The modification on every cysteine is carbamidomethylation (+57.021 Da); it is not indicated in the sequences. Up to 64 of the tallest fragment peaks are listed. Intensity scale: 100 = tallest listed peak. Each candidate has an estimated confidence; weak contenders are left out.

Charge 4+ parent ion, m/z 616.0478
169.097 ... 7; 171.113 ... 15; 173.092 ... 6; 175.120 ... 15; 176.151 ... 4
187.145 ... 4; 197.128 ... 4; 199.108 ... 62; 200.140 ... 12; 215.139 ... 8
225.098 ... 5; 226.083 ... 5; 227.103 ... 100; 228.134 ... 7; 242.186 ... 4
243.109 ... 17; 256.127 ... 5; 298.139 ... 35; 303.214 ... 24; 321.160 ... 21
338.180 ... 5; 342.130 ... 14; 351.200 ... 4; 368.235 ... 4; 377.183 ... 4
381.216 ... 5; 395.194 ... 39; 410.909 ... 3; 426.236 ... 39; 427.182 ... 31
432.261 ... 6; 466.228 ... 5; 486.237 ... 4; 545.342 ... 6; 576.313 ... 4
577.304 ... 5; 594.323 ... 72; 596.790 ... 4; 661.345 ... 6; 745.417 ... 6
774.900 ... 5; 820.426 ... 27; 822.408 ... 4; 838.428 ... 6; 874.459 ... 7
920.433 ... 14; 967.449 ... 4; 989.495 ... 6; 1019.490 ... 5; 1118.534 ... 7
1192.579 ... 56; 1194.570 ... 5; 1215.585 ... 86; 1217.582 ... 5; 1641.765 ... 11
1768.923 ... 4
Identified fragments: 175.120 (y1 +R) | 303.214 (y2 +K) | 432.261 (y3 +E) | 545.342 (y4 +L) | 745.417 (y6 +EA) | 874.459 (y7 +E) | 989.495 (y8 +D) | 1118.534 (y9 +E) | 1215.585 (y10 +P) | 1641.765 (y14) | 200.140 (b2 +KA) | 426.236 (b4 +PE) | 594.323 (b6 +PA) | 820.426 (b8 +PE) | 486.237 (y8-H2O++) | 576.313 (b6-H2O) | 577.304 (b6-NH3) | 298.139 (internal-APE) | 342.130 (internal-PED) | 395.194 (internal-APEP) | 427.182 (internal-EPEA)
Possible sequences: {"KAPEPAPEPEAEPEDEEALEKR": "99%"}
Precursor error: -1.4 ppm
Backbone bonds with an ion: 13 of 21
Neutral mass: 2460.162 Da
Residues whose order the peaks leave open: K1-A2, P3-E4, P5-A6, P7-E8, P9-E12, E17-A18

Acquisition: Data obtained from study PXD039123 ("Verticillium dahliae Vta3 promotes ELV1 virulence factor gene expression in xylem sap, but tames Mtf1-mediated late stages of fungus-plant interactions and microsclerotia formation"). The specimen is from Verticillium dahliae JR2. Mycelium grown 5 days in potato dextrose medium; protein extraction, GFP-Trap agarose pull-down, chloroform-methanol extraction, trypsin digest with RapiGest, StageTip cleanup; nanoLC-MS/MS on Q Exactive HF (HCD), MaxQuant/Perseus label-free analysis. The sample: strain: JR2; material: mycelium; medium: potato dextrose medium; time: 5 days growth; extract: GFP-Trap pull-down eluate. Digested with trypsin. The experiment used Q Exactive HF as its mass spectrometer. Peaks come from MaxQuant's processed lists, in which most multiply charged fragments are given as 1+.